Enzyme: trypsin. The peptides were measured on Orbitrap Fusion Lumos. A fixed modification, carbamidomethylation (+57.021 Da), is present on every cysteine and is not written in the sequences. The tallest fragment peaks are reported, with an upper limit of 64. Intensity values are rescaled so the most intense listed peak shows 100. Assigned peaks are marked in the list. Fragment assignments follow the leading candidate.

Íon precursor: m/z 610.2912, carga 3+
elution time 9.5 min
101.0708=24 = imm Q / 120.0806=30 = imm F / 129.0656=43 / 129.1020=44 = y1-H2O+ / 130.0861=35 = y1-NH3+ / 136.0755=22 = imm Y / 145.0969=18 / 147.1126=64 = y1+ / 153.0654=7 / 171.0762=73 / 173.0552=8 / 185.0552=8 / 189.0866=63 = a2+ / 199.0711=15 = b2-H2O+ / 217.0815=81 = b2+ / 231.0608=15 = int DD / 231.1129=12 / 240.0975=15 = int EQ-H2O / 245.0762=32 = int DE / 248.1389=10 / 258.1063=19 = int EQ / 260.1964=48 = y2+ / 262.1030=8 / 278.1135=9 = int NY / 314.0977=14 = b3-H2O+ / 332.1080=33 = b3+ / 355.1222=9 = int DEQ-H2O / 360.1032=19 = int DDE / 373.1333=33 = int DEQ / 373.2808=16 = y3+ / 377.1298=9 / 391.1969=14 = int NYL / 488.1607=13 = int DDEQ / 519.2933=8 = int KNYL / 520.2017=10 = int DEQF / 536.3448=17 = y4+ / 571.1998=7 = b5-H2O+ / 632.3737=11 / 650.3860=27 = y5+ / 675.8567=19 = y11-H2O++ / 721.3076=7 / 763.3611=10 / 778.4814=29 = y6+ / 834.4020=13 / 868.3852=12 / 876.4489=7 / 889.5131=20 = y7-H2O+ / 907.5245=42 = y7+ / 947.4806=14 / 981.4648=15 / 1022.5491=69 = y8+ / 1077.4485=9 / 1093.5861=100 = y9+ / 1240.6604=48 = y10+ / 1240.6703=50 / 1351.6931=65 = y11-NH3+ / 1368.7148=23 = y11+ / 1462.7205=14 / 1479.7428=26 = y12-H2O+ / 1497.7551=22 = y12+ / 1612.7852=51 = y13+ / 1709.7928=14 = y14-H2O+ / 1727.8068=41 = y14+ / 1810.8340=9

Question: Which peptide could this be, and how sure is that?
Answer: TDDEQFADEKNYLIK
Chance of being right: 0.99

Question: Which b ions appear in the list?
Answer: b2 and b3.

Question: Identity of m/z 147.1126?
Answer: It is y1+ at m/z 147.1126: the last residue (K), charge 1+.

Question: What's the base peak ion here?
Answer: Peak m/z 1093.5861 -> y9+: the last 9 residues (ADEKNYLIK), charge 1+.

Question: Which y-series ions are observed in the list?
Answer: y1, y2, y3, y4, y5, y6, y7, y8, y9, y10, y11, y12, y13 and y14.